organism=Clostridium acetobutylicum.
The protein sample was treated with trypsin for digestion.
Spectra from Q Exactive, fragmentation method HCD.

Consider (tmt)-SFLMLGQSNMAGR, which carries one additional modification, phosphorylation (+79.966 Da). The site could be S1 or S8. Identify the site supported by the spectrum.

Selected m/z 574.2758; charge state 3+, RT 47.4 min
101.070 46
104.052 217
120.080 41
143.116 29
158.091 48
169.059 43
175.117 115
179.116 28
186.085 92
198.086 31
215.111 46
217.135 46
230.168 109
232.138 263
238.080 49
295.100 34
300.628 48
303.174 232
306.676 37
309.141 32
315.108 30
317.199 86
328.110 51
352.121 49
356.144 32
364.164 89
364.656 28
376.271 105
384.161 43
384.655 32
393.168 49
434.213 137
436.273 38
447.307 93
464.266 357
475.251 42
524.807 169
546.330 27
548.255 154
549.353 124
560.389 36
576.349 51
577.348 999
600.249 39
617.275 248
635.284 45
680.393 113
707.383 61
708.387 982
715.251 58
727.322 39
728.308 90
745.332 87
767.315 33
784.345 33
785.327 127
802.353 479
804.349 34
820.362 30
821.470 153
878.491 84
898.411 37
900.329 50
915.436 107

Modification site S8, peptide (tmt)-SFLMLGQS(ph)NMAGR. It is S8, and not S1, that fits b2 at 464.266, b3 at 577.348 and b4 at 708.387.

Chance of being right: 99%
Fragment ions: {"101.070": "imm(Q)", "104.052": "imm(M)", "120.080": "imm(F)", "158.091": "y1-NH3", "175.117": "y1", "186.085": "internal GQ", "215.111": "y2-NH3", "230.168": "intact tag", "232.138": "y2", "303.174": "y3", "309.141": "y6-H3PO4 2+", "317.199": "b1", "434.213": "y4", "436.273": "a2", "464.266": "b2", "548.255": "y5", "549.353": "a3", "577.348": "b3", "617.275": "y6-H3PO4", "680.393": "a4", "708.387": "b4", "715.251": "y6", "745.332": "y7-H3PO4", "802.353": "y8-H3PO4", "821.470": "b5", "878.491": "b6", "900.329": "y8", "915.436": "y9-H3PO4"}